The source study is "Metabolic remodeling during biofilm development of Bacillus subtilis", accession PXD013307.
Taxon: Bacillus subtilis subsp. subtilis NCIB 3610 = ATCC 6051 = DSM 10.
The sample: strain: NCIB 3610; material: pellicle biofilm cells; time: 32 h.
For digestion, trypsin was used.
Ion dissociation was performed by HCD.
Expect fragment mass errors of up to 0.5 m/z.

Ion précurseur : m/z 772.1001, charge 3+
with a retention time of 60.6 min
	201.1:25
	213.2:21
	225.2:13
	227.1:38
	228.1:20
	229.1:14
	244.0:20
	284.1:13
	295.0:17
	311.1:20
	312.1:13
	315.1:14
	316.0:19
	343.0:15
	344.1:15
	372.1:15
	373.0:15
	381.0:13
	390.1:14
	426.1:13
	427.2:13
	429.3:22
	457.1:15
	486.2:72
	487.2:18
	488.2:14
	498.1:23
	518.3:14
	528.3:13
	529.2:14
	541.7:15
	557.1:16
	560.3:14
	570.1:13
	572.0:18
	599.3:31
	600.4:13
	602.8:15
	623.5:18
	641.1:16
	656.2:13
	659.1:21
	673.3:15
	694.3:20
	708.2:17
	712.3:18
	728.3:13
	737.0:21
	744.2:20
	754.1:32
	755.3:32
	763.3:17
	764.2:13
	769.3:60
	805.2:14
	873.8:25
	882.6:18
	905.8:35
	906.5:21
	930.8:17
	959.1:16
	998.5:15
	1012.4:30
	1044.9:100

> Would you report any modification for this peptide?
Modified: yes (oxidation on M8).

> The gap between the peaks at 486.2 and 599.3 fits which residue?
The separation is 113.1, consistent with leucine or isoleucine (L/I) at residue mass 113.1.

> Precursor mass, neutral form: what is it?
2313.278 Da, calculated as (m/z − 1.00728) × 3.

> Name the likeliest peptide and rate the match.
IIYDLRPM[+15.9949]ALDDLGLIPTLR
Confidence: 99%

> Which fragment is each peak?
b2 (227.1) | b3 (390.1) | y4 (486.2) | y10(2+) (557.1) | y5 (599.3) | y5 isotope (600.4) | y6 (712.3) | y7 (769.3) | y8 (882.6) | y16(2+) (905.8) | y18(2+) (1044.9)

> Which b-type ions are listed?
b2 and b3.

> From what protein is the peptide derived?
Signal transduction histidine-protein kinase/phosphatase DegS (degS, P13799), residues 239 to 258.